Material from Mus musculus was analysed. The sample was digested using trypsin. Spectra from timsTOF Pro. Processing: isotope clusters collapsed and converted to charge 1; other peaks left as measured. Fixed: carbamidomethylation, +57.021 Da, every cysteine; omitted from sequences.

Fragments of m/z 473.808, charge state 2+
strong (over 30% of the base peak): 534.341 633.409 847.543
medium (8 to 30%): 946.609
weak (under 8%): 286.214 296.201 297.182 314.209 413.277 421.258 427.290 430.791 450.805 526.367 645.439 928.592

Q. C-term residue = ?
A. Arginine, R.

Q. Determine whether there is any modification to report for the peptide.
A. Yes, the following: hydroxyisobutyrylation on K2.

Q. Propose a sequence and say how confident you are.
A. VK[hydroxyisobutyryl]VLFVR (prob. 0.90)

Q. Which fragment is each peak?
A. {"a2": 286.214, "b2-H2O": 296.201, "b2-NH3": 297.182, "b2": 314.209, "b3": 413.277, "y3": 421.258, "internal K[hydroxyisobutyryl]VL": 427.290, "b4": 526.367, "y4": 534.341, "y5": 633.409, "y6": 847.543, "precursor": 946.609}

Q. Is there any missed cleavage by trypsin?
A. None were missed.

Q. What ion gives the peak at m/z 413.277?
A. The signal at m/z 413.277 corresponds to b3, namely the first 3 residues (VKV), charge 1+.